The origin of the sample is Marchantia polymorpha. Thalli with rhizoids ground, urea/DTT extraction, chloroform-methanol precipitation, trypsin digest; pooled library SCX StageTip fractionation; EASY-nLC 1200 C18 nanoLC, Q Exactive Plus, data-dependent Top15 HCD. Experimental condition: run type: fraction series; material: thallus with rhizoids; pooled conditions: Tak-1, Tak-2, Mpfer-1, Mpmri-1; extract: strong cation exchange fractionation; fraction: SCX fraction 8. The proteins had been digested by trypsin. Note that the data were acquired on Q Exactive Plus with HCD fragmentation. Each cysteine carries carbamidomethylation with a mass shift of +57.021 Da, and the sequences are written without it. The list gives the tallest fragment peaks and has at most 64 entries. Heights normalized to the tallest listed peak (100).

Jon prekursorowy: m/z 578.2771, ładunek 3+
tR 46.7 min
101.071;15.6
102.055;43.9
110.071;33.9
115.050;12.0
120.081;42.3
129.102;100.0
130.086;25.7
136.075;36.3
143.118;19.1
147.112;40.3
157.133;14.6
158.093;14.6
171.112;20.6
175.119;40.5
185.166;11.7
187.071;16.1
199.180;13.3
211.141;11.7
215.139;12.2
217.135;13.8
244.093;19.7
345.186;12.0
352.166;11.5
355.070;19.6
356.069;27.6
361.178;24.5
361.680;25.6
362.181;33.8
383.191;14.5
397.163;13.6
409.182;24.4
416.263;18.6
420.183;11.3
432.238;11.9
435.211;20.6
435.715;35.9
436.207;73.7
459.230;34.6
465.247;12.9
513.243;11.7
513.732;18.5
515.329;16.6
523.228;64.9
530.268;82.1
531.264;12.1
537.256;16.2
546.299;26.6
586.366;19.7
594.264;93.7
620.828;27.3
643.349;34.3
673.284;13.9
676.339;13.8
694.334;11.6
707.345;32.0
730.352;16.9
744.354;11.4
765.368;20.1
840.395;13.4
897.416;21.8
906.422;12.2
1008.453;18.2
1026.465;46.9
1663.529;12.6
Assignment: QMHLTTAGGELANSM[Oxidation]R (confidence 99%)
PTMs: oxidation on M15 | Molecular formula: C69H117N23O25S2 | Calculated mass: 1731.8032 Da | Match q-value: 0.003 | Neutral mass: 1731.809 Da | Order not fixed by the main ion series: Q1-H3, L4-G8, S14-M15
Annotated peaks: 594.26 -> y5+ | 530.27 -> y5-CH4SO+ | 523.23 -> y4+ | 1026.47 -> b10+ | 102.06 -> imm. E | 175.12 -> y1+ | 459.23 -> y4-CH4SO+ | 643.35 -> y6-CH4SO+ | 110.07 -> imm. H | 707.35 -> y6+ | 409.18 -> y3+ | 897.42 -> b9+ | 765.37 -> b7-H2O+ | 244.09 -> internal-GGE | 513.73 -> b10++ | 1008.45 -> b10-H2O+ | 101.07 -> a1+ | 158.09 -> y1-NH3+ | 383.19 -> b7-H2O++ | 397.16 -> b3+ | 840.40 -> b8+ | 345.19 -> y3-CH4SO+ | 694.33 -> b6-H2O+